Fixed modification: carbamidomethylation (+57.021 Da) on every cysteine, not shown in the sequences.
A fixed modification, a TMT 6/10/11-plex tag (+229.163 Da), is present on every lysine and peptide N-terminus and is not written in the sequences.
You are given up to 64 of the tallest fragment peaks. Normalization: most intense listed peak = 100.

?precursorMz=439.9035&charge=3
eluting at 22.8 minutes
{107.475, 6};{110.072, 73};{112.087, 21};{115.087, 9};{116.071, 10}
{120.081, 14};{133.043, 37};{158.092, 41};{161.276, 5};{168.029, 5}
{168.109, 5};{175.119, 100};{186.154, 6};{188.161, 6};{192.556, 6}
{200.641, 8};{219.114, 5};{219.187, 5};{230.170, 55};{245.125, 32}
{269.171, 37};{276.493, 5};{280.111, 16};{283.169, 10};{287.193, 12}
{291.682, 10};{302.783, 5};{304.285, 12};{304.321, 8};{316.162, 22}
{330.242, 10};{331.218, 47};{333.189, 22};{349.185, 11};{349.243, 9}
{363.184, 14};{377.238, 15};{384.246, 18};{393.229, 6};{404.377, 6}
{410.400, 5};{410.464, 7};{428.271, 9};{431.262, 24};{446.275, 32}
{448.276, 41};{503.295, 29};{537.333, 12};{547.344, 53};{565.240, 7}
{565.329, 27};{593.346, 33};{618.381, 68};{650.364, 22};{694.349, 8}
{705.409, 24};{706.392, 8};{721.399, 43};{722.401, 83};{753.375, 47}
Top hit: TPHCFLTGR
Estimated probability: 99%
Not ruled out: none close
Precursor error: +1.8 ppm; Explained intensity: 47%; Backbone bonds with an ion: 7 of 8; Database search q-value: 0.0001; Taxon: Rattus norvegicus; Measured neutral mass: 1316.689 Da; Order taken from the database: T7-G8
What each peak is:
y1	175.119
y3	333.189
y4	446.275
y5	593.346
y6	753.375
b1	331.218
b2	428.271
b3	565.329
b3^2	283.169
b4^2	363.184
y1-NH3	158.092
y3-NH3	316.162
a3	537.333
immonium H	110.072
immonium R-NH3	112.087
immonium F	120.081
immonium C(cam)	133.043
intact tag	230.170

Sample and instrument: Material from Rattus norvegicus was analysed. Recorded for this sample: material: adenohypophysis; multiplexed conditions: negative control and GnRH (gonadorelin) treated. Protease used: trypsin. The fragmentation method was HCD, and the measurements were made on Q Exactive HF.